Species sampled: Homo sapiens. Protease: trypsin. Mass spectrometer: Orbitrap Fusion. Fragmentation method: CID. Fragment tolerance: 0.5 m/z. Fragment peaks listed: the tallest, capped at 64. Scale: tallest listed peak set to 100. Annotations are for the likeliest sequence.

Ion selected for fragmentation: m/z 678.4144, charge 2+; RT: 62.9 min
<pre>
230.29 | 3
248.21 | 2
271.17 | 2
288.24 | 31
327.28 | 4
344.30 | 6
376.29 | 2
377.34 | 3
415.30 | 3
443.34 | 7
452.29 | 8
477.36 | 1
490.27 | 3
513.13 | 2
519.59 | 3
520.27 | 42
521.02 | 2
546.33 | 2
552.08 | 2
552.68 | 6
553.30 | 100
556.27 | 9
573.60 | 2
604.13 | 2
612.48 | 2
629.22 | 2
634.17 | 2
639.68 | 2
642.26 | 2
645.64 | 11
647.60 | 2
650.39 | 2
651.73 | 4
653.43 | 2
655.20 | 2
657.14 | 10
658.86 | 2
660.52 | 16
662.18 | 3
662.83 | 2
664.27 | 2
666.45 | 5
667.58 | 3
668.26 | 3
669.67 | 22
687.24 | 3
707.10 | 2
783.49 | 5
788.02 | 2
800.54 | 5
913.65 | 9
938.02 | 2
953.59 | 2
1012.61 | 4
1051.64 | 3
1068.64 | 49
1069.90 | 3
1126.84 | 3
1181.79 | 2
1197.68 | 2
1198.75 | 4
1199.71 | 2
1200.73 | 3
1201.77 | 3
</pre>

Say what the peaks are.
288.24 is y2 +IR, 800.54 is y6, 913.65 is y7 +L, 1012.61 is y8 +V, 344.30 is b1 +(tmt)-N, 443.34 is b2 +V, 953.59 is b6, 1068.64 is b7 +D, 1181.79 is b8 +I, 1051.64 is b7-NH3, 415.30 is a2, 556.27 is b3 or y4-NH3, 669.67 is precursor-H2O++

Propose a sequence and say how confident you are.
(tmt)-NVLINK(ac)DIR - confident